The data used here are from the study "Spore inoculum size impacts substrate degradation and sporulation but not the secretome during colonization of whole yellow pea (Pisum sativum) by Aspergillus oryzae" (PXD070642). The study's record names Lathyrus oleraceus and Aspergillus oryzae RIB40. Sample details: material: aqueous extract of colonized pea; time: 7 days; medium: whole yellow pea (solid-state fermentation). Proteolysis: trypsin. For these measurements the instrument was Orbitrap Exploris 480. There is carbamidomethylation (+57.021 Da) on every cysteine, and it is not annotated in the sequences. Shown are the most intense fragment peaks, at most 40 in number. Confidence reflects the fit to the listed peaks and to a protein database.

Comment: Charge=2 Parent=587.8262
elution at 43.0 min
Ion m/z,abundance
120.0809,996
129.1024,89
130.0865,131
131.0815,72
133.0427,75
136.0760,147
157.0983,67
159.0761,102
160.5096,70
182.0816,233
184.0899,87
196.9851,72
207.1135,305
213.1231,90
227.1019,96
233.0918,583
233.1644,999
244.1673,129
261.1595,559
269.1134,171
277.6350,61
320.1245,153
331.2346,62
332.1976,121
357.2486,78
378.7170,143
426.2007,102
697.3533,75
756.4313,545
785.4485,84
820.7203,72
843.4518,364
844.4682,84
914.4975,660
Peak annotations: y3+ +IAK (331.2346), y7+ (756.4313), y7++ (378.7170), y8+ +S (843.4518), y9+ +A (914.4975), b2+ +FL (261.1595), b3+ +A (332.1976), y1-H2O+ (129.1024), y1-NH3+ (130.0865), a2+ (233.1644), int. AS-CO (131.0815), int. AS (159.0761), int. PE (227.1019), int. PEAQ (426.2007), imm(F) (120.0809)
Ranking:
1) FLASPEAQIAK: probable, 90%
Theoretical neutral mass: 1173.6394 Da | Intensity explained: 66% | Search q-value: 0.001 | Protein match: DNA, SC012 (AO090012000044, Q2UDT0) | Observed mass: 1173.638 Da